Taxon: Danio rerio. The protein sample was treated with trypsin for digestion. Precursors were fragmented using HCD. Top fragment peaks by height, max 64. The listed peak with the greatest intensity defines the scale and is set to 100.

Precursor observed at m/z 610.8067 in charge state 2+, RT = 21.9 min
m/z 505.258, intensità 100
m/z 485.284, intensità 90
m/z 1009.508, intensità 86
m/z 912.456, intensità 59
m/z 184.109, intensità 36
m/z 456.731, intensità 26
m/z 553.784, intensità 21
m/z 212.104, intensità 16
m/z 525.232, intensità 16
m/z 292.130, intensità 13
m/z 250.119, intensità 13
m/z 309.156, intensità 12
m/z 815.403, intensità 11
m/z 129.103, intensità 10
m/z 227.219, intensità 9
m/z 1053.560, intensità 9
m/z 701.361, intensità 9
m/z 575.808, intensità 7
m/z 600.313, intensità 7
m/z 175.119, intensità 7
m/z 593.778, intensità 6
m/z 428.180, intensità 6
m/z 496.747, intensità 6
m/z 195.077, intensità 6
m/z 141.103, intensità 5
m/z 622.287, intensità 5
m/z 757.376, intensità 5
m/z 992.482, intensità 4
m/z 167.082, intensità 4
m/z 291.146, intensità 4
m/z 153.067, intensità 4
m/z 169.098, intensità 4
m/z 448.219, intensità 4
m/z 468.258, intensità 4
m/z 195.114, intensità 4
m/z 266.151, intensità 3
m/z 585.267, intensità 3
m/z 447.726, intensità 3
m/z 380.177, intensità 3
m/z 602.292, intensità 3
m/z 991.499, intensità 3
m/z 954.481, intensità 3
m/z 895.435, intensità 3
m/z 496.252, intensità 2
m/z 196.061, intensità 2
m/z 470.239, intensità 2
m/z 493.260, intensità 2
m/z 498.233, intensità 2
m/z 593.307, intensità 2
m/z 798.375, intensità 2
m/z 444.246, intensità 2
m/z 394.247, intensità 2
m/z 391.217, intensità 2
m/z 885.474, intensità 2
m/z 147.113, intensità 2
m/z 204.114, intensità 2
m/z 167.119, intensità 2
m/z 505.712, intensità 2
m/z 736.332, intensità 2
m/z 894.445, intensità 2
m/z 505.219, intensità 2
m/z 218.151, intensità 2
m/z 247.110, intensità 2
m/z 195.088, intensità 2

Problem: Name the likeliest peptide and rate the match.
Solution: NPPPNTDPNVR
Reliability: near certain, 99%

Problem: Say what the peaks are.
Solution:
- 175.12: y1
- 485.28: y4
- 600.31: y5
- 701.36: y6
- 815.40: y7
- 912.46: y8
- 456.73: y8^2+
- 1009.51: y9
- 505.26: y9^2+
- 553.78: y10^2+
- 212.10: b2
- 309.16: b3
- 736.33: b7
- 468.26: y4-NH3
- 798.38: y7-NH3
- 894.45: y8-H2O
- 895.44: y8-NH3
- 447.73: y8-H2O^2+
- 448.22: y8-NH3^2+
- 991.50: y9-H2O
- 992.48: y9-NH3
- 496.25: y9-H2O^2+
- 496.75: y9-NH3^2+
- 195.08: b2-NH3
- 291.15: b3-H2O
- 292.13: b3-NH3
- 184.11: a2
- 602.29: prec-NH3^2+
- 167.12: internal-PP-CO
- 195.11: internal-PP
- 428.18: internal-PNTD
- 525.23: internal-PPNTD
- 622.29: internal-PPPNTD

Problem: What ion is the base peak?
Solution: The ion y9^2+ gives the peak at m/z 505.258; it corresponds to the last 9 residues (PPNTDPNVR), charge 2+.